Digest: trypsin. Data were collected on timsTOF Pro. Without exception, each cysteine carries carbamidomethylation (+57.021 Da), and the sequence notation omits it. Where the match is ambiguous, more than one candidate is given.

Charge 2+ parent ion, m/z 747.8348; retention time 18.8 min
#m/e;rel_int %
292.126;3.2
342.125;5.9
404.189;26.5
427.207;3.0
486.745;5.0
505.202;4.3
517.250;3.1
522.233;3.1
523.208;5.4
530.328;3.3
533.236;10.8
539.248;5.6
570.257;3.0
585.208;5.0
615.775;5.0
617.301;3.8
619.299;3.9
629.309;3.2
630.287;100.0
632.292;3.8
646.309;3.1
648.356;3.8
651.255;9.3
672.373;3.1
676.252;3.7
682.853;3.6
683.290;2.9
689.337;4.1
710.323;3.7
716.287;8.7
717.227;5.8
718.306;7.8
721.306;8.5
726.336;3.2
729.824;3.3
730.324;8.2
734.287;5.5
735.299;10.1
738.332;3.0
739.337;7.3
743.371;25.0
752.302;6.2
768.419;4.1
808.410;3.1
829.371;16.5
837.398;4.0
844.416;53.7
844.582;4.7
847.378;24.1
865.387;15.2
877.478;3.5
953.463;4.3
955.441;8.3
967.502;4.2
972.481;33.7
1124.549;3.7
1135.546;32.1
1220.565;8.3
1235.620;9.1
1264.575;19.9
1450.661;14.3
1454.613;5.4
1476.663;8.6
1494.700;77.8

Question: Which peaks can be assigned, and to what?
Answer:
* 292.126 = internal-YQ
* 342.125 = b3-18
* 404.189 = y3
* 486.745 = y8^2
* 523.208 = b4
* 533.236 = y4
* 630.287 = y5
* 651.255 = b5
* 726.336 = y6-17
* 734.287 = b6-18
* 739.337 = prec-17^2
* 743.371 = y6
* 752.302 = b6
* 837.398 = a7
* 844.416 = y7
* 847.378 = b7-18
* 865.387 = b7
* 955.441 = y8-17
* 972.481 = y8
* 1135.546 = y9
* 1264.575 = y10

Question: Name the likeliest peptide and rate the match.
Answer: ETEYQTLPEPCK
Estimated probability: 0.99